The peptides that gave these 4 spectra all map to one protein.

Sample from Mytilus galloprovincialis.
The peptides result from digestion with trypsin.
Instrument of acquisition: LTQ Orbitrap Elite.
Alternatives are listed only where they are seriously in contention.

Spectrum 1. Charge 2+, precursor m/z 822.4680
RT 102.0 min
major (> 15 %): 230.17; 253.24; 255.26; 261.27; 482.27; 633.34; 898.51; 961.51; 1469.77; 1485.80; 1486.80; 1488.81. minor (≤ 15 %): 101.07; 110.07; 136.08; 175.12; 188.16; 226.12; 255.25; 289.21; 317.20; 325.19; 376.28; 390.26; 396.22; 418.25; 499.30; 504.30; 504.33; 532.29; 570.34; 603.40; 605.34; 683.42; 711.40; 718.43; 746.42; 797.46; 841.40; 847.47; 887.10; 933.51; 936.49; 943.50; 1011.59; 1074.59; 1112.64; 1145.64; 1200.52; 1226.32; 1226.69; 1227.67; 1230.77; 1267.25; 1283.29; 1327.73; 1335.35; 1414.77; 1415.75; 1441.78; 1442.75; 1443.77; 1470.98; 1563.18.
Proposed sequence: (tmt)-STNTLTNIAPQVR
Chance of being right: 0.99
Other possibilities: nothing close
Explained peaks: 230.17 -> whole tag; 961.51 -> b7; 482.27 -> y4-NH3; 898.51 -> y8; 633.34 -> b4; 1327.73 -> y12; 1112.64 -> y10; 175.12 -> y1; 1011.59 -> y9; 847.47 -> b6; 1226.69 -> y11; 1145.64 -> b9; 532.29 -> b3; 499.30 -> y4; 1074.59 -> b8; 317.20 -> b1; 797.46 -> y7; 746.42 -> b5; 570.34 -> y5; 683.42 -> y6; 943.50 -> b7-H2O; 325.19 -> internal-PQV; 605.34 -> a4; 418.25 -> b2; 718.43 -> a5; 101.07 -> immonium Q; 396.22 -> internal-NIAP; 289.21 -> a1; 504.30 -> a3; 390.26 -> a2

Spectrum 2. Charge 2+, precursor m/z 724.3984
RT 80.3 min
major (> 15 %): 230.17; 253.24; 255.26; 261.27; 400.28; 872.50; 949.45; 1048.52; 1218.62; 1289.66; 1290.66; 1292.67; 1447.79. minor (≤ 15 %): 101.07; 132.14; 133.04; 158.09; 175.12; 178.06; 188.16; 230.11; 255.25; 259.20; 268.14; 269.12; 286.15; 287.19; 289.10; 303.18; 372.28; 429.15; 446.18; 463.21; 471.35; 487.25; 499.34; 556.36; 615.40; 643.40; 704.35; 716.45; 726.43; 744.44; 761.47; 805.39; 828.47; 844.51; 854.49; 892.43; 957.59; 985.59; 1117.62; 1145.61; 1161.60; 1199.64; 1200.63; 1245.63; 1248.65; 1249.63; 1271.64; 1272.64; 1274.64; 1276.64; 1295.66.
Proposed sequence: (tmt)-GLVGSTQIC(cam)QR
Chance of being right: 0.99
Other possibilities: nothing close
Explained peaks: 872.50 -> b7; 949.45 -> y8; 1048.52 -> y9; 400.28 -> b2; 1447.79 -> prec; 230.17 -> whole tag; 744.44 -> b6; 372.28 -> a2; 287.19 -> b1; 175.12 -> y1; 499.34 -> b3; 643.40 -> b5; 844.51 -> a7; 1161.60 -> y10; 446.18 -> y3-NH3; 726.43 -> b6-H2O; 556.36 -> b4; 985.59 -> b8; 463.21 -> y3; 471.35 -> a3; 716.45 -> a6; 892.43 -> y7; 704.35 -> y5; 286.15 -> y2-NH3; 101.07 -> immonium Q; 854.49 -> b7-H2O; 259.20 -> a1; 303.18 -> y2; 615.40 -> a5; 158.09 -> y1-NH3; 133.04 -> immonium C(cam); 957.59 -> a8; 1145.61 -> b9; 1117.62 -> a9; 805.39 -> y6

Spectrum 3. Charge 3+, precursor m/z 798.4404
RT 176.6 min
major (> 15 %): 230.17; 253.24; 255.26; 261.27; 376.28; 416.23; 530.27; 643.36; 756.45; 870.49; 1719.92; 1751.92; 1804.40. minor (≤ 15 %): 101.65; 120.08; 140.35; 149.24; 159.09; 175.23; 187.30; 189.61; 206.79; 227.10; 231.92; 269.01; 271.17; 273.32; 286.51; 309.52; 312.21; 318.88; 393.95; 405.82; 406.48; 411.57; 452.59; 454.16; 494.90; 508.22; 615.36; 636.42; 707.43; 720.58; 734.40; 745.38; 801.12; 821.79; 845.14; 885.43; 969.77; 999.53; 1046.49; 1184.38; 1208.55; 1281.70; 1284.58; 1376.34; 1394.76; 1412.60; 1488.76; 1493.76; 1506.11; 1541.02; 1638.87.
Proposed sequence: (tmt)-ADNIINEIASTDDRFIK(tmt)
Chance of being right: 0.99
Other possibilities: nothing close
Explained peaks: 230.17 -> whole tag; 643.36 -> b4; 530.27 -> b3; 416.23 -> b2; 756.45 -> b5; 376.28 -> y1; 870.49 -> b6; 1281.70 -> y9; 999.53 -> b7; 636.42 -> y3; 615.36 -> a4; 120.08 -> immonium F

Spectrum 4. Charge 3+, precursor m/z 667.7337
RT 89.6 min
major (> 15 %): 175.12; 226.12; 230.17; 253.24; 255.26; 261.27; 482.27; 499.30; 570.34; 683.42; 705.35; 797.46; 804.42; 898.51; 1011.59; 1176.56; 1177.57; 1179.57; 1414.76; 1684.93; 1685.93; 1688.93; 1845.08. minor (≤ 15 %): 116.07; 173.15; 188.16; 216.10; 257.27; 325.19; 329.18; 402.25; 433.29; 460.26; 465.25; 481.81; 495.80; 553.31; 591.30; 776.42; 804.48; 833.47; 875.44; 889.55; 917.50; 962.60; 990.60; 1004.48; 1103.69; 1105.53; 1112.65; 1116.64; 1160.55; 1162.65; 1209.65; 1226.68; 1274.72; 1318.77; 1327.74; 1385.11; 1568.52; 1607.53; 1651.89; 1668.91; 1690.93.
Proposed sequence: (tmt)-K(tmt)STNTLTNIAPQVR
Chance of being right: 0.99
Other possibilities: nothing close
Explained peaks: 898.51 -> y8; 570.34 -> y5; 797.46 -> y7; 499.30 -> y4; 1011.59 -> y9; 1414.76 -> y13; 482.27 -> y4-NH3; 230.17 -> whole tag; 175.12 -> y1; 683.42 -> y6; 962.60 -> a5; 1226.68 -> y11; 889.55 -> b4; 1209.65 -> y11-NH3; 1318.77 -> b8; 1112.65 -> y10; 325.19 -> internal-PQV; 1327.74 -> y12; 329.18 -> internal-NTL; 553.31 -> y5-NH3; 1103.69 -> b6; 495.80 -> b5++; 402.25 -> y3; 990.60 -> b5

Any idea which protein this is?
Uncharacterized protein (MGAL_10B079475, A0A8B6GZT6).

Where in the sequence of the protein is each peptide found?
GLVGSTQICQR (60-70), KSTNTLTNIAPQVR (168-181), STNTLTNIAPQVR (169-181), ADNIINEIASTDDRFIK (307-323).

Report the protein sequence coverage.
Covered: 42 of 398 residues = 11%.